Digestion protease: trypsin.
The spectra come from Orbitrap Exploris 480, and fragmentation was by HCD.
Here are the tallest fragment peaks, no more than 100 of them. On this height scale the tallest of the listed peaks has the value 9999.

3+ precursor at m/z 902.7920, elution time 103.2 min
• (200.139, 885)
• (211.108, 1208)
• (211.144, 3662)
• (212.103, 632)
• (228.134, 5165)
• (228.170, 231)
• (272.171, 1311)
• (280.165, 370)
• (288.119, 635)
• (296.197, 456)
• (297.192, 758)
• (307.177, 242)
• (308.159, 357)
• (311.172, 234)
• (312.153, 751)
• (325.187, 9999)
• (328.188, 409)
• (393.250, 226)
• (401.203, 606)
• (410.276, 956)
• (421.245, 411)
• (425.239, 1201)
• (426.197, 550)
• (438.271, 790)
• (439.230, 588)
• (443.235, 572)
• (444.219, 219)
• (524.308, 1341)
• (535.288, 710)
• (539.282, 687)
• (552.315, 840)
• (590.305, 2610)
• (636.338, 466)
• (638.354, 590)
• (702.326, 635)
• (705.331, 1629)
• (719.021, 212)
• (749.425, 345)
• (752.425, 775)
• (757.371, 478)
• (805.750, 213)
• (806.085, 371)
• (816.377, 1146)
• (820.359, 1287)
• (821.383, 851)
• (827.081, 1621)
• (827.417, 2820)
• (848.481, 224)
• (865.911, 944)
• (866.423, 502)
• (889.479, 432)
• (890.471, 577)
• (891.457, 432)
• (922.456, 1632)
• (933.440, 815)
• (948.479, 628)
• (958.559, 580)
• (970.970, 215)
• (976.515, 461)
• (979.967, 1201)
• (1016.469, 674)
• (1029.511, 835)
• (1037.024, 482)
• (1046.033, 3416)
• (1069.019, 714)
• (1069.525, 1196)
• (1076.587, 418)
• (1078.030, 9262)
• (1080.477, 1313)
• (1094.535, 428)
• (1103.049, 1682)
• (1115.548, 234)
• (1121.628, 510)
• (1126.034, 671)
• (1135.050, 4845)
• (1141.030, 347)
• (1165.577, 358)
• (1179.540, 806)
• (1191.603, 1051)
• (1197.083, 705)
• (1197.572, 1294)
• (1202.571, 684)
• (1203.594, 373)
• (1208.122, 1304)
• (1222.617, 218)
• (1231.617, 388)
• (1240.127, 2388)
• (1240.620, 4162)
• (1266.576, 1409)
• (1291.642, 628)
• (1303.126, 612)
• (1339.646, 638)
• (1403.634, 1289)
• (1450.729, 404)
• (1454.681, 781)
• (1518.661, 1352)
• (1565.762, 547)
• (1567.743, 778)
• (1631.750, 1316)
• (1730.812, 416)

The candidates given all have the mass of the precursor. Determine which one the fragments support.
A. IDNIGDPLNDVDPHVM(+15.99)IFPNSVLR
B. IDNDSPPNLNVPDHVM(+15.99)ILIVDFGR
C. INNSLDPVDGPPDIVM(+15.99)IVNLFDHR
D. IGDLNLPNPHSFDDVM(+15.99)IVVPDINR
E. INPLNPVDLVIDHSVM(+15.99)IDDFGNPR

Final answer: E, INPLNPVDLVIDHSVM(+15.99)IDDFGNPR.

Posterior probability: 0.99
Annotated peaks: 272.171 is y2, 443.235 is y4, 590.305 is y5, 705.331 is y6, 820.359 is y7, 933.440 is y8, 1080.477 is y9, 1179.540 is y10, 1266.576 is y11, 1403.634 is y12, 702.326 is y12^2+, 1518.661 is y13, 1631.750 is y14, 816.377 is y14^2+, 1730.812 is y15, 865.911 is y15^2+, 922.456 is y16^2+, 979.967 is y17^2+, 1029.511 is y18^2+, 1078.030 is y19^2+, 1135.050 is y20^2+, 1191.603 is y21^2+, 1240.127 is y22^2+, 827.081 is y22^3+, 228.134 is b2, 325.187 is b3, 438.271 is b4, 552.315 is b5, 1115.548 is y10-64, 1339.646 is y12-64, 1567.743 is y14-64, 970.970 is y17-18^2+, 1046.033 is y19-64^2+, 1069.019 is y19-18^2+, 1069.525 is y19-17^2+, 1103.049 is y20-64^2+, 1126.034 is y20-18^2+, 1208.122 is y22-64^2+, 1231.617 is y22-17^2+, 211.108 is b2-17, 307.177 is b3-18, 308.159 is b3-17, 421.245 is b4-17, 535.288 is b5-17, 200.139 is a2, 297.192 is a3, 410.276 is a4, 211.144 is internal PL, 212.103 is internal NP, 311.172 is internal NPV, 312.153 is internal PVD, 328.188 is internal VDL, 425.239 is internal PVDL, 426.197 is internal NPVD, 439.230 is internal NPLN, 524.308 is internal PVDLV, 636.338 is internal PLNPVD, 827.417 is y22^3+ M+1, 1240.620 is y22^2+ M+1